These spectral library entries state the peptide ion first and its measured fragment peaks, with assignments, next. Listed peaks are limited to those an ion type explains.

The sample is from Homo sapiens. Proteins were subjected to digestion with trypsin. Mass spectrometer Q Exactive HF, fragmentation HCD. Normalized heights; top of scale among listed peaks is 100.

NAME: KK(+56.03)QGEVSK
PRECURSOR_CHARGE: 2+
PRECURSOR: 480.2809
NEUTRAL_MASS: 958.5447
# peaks
72.081|11 <imm. V>
84.045|7 <imm. E-H2O>
84.082|100 <imm. K-NH3>
101.108|6 <a1>
102.055|12 <imm. E>
129.103|88 <y1-H2O>
130.086|36 <y1-NH3>
147.113|91 <y1>
216.135|12 <y2-H2O>
234.146|50 <y2>
296.197|4 <b2-NH3>
313.224|8 <b2>
333.217|8 <y3>
471.267|6 <parent-H2O^2>
471.766|14 <parent-NH3^2>
519.276|7 <y5>
610.322|5 <b5-NH3>
627.346|12 <b5>
629.325|7 <y6-H2O>
630.317|7 <y6-NH3>
647.336|14 <y6>
726.413|8 <b6>
813.452|9 <b7>
831.468|18 <y7>
$$$$
Certainty: 85%